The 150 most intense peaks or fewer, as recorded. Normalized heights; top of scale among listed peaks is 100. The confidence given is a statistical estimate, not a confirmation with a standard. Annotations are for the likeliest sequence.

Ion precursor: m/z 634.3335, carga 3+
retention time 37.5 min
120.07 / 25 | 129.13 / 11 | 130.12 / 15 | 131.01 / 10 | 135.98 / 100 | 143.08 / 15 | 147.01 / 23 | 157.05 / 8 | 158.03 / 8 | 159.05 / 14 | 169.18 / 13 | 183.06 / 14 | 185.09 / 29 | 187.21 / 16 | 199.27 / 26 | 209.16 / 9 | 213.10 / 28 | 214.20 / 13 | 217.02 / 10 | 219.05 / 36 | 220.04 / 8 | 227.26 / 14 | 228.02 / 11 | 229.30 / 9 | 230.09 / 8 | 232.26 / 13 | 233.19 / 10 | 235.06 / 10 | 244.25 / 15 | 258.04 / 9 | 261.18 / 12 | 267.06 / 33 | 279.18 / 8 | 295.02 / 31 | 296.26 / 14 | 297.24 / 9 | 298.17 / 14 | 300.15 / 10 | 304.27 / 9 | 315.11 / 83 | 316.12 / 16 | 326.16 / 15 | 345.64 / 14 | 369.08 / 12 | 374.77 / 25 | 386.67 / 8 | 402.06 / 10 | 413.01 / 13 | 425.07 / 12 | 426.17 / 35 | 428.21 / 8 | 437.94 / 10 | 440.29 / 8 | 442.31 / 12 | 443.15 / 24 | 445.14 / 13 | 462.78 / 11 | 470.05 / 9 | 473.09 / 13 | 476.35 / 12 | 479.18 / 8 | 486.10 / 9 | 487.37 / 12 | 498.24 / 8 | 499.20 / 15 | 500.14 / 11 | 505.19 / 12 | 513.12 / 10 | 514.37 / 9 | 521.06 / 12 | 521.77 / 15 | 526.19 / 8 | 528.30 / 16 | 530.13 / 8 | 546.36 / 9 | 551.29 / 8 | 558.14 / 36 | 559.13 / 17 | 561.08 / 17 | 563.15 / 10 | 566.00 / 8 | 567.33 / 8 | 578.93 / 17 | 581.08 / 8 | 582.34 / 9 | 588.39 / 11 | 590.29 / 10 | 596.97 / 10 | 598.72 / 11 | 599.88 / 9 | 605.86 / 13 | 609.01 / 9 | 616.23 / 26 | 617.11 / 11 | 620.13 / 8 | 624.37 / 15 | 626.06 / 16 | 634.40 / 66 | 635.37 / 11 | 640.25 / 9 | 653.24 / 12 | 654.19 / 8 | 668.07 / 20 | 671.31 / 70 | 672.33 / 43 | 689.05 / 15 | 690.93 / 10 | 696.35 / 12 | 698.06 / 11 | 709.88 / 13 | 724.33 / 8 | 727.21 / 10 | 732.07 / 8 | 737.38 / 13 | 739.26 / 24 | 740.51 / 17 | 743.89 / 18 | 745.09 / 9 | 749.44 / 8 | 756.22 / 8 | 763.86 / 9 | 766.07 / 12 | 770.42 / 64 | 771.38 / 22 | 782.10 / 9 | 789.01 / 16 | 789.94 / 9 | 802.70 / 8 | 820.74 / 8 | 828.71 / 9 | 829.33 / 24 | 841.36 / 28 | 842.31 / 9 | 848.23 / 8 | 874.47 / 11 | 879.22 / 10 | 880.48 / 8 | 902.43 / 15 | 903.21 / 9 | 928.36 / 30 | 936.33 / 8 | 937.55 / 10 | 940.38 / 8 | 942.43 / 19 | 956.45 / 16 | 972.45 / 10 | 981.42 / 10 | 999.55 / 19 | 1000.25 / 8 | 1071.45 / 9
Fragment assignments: [(120.07, "imm. F"), (135.98, "imm. Y"), (147.01, "y1"), (267.06, "a2"), (295.02, "b2"), (315.11, "y3"), (426.17, "y4-NH3"), (443.15, "y4"), (487.37, "b8^2"), (558.14, "y5"), (559.13, "y5 13C"), (566.00, "b10^2"), (653.24, "y6-H2O"), (671.31, "y6"), (739.26, "b6"), (770.42, "y7"), (771.38, "y7 13C"), (841.36, "y8"), (902.43, "b7"), (928.36, "y9"), (999.55, "y10")]
Ranking:
1. YMFLLAYASAVIDQPAK (prob. 99%)
Modifications: none | Theoretical neutral mass: 1899.9805 Da | Error: -0.9 ppm | Explained intensity: 30% | Neutral mass: 1899.979 Da

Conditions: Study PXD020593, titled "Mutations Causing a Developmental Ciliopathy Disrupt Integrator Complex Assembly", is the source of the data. Organisms in this study: Drosophila melanogaster and Homo sapiens. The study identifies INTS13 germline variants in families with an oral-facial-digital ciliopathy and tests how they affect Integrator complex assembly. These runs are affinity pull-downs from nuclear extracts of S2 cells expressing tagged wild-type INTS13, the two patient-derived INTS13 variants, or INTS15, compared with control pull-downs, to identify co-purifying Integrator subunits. Sample details: strain: S2. Proteolysis: trypsin. Acquired on Orbitrap Fusion. Fragments were measured at unit resolution, so match them within 0.5 m/z.